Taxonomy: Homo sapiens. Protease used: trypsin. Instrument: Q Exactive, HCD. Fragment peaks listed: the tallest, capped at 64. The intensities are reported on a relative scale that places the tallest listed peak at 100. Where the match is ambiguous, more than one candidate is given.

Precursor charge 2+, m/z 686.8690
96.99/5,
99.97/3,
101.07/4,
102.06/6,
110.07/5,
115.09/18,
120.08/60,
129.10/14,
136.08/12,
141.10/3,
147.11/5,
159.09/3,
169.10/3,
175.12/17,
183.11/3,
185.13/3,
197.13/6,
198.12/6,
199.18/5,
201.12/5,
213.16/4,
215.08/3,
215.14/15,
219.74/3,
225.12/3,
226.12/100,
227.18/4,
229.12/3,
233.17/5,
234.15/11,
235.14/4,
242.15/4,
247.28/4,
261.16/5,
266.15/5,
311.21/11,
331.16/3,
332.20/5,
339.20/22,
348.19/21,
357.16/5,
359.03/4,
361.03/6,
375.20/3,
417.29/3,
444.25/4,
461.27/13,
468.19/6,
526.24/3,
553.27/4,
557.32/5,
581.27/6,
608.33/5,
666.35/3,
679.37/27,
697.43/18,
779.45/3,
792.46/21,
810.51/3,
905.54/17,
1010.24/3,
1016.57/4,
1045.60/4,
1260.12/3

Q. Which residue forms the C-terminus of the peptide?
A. Lysine [K].

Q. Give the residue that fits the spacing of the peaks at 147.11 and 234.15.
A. For a gap of 87.04, the match is serine (S), with residue mass 87.03.

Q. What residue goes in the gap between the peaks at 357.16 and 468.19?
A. The gap comes to 111.03. The residue that fits is glutamine (Q) with ammonia loss, residue mass 111.03.

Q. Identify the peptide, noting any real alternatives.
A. C(cam)VPQ(-nh3)IIAFLNSK (good, 90%)

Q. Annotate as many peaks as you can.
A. 120.08 (Imm-F), 129.10 (y1-H2O), 147.11 (y1), 234.15 (y2), 331.16 (y3-NH3), 332.20 (int IAF), 348.19 (y3), 357.16 (b3), 444.25 (y4-NH3), 461.27 (y4), 468.19 (b4), 553.27 (a5), 557.32 (y10++), 581.27 (b5), 608.33 (y5), 679.37 (y6), 792.46 (y7), 905.54 (y8), 1016.57 (y9)

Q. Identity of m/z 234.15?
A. m/z 234.15 is assigned as y2, that is, the last 2 residues (SK), charge 1+.

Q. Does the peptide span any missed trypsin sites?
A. Missed sites: 0.

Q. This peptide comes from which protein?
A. E3 UFM1-protein ligase 1 (UFL1, O94874), residues 708 to 719.

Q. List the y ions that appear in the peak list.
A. y1, y2, y3, y4, y5, y6, y7, y8, y9 and y10.